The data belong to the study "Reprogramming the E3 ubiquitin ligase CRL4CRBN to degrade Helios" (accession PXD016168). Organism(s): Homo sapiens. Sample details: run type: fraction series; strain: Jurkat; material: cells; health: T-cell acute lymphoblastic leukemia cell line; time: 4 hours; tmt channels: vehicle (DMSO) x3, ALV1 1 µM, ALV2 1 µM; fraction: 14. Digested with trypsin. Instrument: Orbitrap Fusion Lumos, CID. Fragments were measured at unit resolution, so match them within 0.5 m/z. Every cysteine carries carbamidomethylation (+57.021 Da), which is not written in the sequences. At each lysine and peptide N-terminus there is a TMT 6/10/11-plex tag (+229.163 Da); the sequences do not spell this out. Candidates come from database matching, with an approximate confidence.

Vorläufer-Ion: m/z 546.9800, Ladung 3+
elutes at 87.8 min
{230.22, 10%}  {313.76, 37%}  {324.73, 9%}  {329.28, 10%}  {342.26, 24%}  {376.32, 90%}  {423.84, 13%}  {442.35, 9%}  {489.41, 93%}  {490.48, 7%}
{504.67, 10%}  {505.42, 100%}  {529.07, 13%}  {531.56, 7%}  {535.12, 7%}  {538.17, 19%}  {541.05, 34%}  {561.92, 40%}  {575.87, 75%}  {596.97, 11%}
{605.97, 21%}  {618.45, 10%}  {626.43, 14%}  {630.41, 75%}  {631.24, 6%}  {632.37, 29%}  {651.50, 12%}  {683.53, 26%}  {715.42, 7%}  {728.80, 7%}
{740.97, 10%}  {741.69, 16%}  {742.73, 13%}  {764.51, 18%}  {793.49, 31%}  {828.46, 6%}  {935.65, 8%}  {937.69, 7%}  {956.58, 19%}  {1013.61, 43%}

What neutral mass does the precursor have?
With 1.00728 as the proton mass, (m/z − 1.00728) × 3 = 1637.918 Da.

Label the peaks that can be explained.
- 376.32: y1 +K
- 489.41: y2 +L
- 626.43: y3 +H
- 313.76: y3 2+
- 683.53: y4 +G
- 342.26: y4 2+
- 423.84: y5 2+ +Y
- 505.42: y6 2+ +Y
- 630.41: b4
- 793.49: b5 +Y
- 956.58: b6 +Y
- 1013.61: b7 +G
- 575.87: b8 2+ +H
- 632.37: b9 2+ +L
- 541.05: parent-H2O 3+
- 490.48: y2 iso1
- 631.24: b4 iso1

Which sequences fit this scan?
TIADYYGHLK [secure, 99%]

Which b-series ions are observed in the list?
b4, b5, b6, b7, b8 and b9.

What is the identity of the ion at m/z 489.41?
That's y2 at m/z 489.41, in other words the last 2 residues (LK), charge 1+.

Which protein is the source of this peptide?
DEP domain-containing protein 1B (DEPDC1B, Q8WUY9), residues 274 to 283.